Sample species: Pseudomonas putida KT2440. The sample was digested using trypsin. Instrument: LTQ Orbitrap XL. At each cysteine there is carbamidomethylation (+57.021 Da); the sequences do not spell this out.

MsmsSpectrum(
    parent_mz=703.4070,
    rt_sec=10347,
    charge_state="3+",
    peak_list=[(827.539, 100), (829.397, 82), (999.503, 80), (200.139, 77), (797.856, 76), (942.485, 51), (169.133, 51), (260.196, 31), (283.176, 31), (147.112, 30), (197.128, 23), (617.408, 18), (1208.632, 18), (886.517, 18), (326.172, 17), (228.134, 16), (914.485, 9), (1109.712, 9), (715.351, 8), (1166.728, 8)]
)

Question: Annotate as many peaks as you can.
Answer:
  147.112 y1
  260.196 y2
  617.408 y5
  827.539 y7
  1109.712 y10
  1166.728 y11
  228.134 b2
  715.351 b6
  829.397 b7
  942.485 b8
  999.503 b9
  200.139 a2
  914.485 a8
  283.176 internal PGK

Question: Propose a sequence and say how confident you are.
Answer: NIRAEMNIGPGKPLPLFLK
Posterior probability: 99%

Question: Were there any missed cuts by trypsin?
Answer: Yes, 1; the enzyme did not cut after R3.

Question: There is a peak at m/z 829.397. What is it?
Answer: At m/z 829.397 the ion is b7, which denotes the first 7 residues (NIRAEMN), charge 1+.

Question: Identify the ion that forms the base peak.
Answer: m/z 827.539 represents y7, namely the last 7 residues (PLPLFLK), charge 1+.

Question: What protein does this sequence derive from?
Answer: Valine--tRNA ligase (valS, Q88P76), residues 806 to 824.